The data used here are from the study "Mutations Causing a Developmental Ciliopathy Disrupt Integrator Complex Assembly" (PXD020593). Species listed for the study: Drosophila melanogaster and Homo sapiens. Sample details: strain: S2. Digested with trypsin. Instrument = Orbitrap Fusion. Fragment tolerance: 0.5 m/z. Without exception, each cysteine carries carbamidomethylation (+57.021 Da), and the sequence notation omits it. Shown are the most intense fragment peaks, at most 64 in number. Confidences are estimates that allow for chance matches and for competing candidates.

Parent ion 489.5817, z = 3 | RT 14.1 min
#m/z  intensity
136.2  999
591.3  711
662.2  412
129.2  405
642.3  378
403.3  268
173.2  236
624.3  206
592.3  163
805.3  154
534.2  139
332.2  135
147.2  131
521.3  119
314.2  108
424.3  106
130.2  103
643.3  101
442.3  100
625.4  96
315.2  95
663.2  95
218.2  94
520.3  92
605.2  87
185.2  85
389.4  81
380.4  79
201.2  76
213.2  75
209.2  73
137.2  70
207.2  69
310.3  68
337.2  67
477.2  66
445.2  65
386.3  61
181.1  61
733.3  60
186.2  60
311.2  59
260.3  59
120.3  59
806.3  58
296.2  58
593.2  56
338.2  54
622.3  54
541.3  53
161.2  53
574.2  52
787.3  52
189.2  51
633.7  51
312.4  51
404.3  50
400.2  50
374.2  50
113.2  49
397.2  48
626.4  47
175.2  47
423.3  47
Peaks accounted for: 136.2 (Imm-Y), 591.3 (y6), 662.2 (y7), 129.2 (y1-H2O), 642.3 (b6), 403.3 (y4 or b7++), 173.2 (a2), 624.3 (b6-H2O), 592.3 (y6 isotope), 805.3 (b7), 534.2 (y5), 332.2 (y3), 147.2 (y1), 521.3 (y10++), 314.2 (y3-H2O), 643.3 (b6 isotope), 663.2 (y7 isotope), 218.2 (y2), 806.3 (b7 isotope), 541.3 (b5)
Putative peptide: SLKPDTYAGMANAK, 99%
PTMs: none | Formula: C63H103N17O21S | Error: -0.2 ppm | Share of listed intensity explained: 63% | Bond coverage: 9 of 13 | Precursor neutral mass: 1465.723 Da | Order not fixed by the main ion series: S1-P4, M10-A11